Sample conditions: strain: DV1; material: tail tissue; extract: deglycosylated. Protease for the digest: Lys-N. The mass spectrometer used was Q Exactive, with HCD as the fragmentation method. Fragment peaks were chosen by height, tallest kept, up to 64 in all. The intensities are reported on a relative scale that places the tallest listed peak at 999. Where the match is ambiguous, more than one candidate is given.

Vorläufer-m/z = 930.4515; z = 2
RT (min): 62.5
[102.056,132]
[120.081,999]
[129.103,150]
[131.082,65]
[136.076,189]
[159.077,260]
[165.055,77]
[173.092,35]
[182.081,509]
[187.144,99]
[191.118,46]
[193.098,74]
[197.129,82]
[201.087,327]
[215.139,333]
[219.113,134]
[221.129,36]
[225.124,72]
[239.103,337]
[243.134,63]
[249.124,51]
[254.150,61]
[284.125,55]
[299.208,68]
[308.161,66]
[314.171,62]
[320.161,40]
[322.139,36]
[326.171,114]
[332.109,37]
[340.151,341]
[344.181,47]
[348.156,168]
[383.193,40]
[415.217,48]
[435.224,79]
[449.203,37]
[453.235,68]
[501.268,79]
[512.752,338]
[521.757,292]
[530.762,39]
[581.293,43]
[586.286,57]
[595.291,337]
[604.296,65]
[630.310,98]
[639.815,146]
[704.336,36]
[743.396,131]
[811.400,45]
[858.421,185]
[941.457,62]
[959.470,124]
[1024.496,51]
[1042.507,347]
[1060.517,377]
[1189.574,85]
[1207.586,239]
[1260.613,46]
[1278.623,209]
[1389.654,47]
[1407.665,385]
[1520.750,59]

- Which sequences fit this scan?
  KGISDELDTTFAELTGY, 99%

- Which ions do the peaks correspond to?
  102.056	immonium E
120.081	immonium F
131.082	internal-TG-28
136.076	immonium Y
159.077	internal-TG
173.092	internal-AE-28
182.081	y1
187.144	internal-LT-28
191.118	internal-FA-28
197.129	internal-LT-18
201.087	internal-AE
215.139	internal-LT
219.113	internal-FA
221.129	internal-TF-28
225.124	internal-EL-18
239.103	y2
243.134	internal-EL
249.124	internal-TF
299.208	b3
314.171	internal-AEL
320.161	internal-TFA
322.139	y3-18
326.171	internal-ELT-18
332.109	internal-SDE
340.151	y3
344.181	internal-ELT
348.156	internal-FAE
415.217	internal-AELT
435.224	y4-18
449.203	internal-TFAE
453.235	y4
501.268	b5
521.757	b10-18^2+
530.762	b10^2+
595.291	b11-18^2+
604.296	b11^2+
630.310	b6
639.815	b12^2+
704.336	b13^2+
743.396	b7
811.400	b15^2+
858.421	b8
941.457	b9-18
959.470	b9
1042.507	b10-18
1060.517	b10
1189.574	b11-18
1207.586	b11
1260.613	b12-18
1278.623	b12
1389.654	b13-18
1407.665	b13
1520.750	b14

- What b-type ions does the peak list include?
  b3, b5, b6, b7, b8, b9, b10, b11, b12, b13, b14 and b15.

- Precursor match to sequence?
  From the calculated m/z, 930.4491, an error of +2.6 ppm follows.

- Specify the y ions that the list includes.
  y1, y2, y3 and y4.

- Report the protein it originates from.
  Tropomyosin (A0A1I8H8N3), residues 414 to 430; number of other genes with the same peptide: 4.